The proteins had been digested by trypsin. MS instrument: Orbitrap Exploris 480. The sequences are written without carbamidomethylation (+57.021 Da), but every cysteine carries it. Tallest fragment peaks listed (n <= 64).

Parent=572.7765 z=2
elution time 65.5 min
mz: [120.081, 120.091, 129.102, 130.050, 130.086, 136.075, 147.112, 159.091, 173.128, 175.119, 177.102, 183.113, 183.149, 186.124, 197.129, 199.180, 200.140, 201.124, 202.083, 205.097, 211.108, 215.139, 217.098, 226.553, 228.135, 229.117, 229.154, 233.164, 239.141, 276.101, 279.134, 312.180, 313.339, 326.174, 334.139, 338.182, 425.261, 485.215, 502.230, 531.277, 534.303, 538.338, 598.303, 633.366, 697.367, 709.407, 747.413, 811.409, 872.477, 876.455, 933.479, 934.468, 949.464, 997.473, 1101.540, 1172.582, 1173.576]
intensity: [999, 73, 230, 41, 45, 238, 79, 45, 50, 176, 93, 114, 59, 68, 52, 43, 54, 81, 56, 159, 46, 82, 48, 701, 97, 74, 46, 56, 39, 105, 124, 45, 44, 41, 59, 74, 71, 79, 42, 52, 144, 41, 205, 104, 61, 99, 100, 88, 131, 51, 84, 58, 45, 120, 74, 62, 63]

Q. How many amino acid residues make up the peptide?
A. 9 residues.

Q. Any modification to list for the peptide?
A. Yes, specifically oxidation on M7.

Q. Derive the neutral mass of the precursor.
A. (m/z − 1.00728) × 2 = 1143.538 Da.

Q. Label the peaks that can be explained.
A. y1 +R (175.119), y2 +Y (338.182), y3 +M[Oxidation] (485.215), y4 +L (598.303), y5 +V (697.367), y6 +N (811.409), y8 +GE (997.473), b2 +FG (205.097), b3 +E (334.139), y4-CH4SO (534.303), y6-CH4SO (747.413), y7-CH4SO (876.455), y8-CH4SO (933.479), a2 (177.102), immonium F (120.081), immonium Y (136.075)

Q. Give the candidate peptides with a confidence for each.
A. FGENVLM[Oxidation]YR
How sure: 99%
Further peaks fit a co-eluting peptide: LNSDLANDYGNLLHR [z=3] - b2 (228.135), y2 (312.180), y3 (425.261), y6 (709.407), y7 (872.477), y9 (1101.540), y10 (1172.582)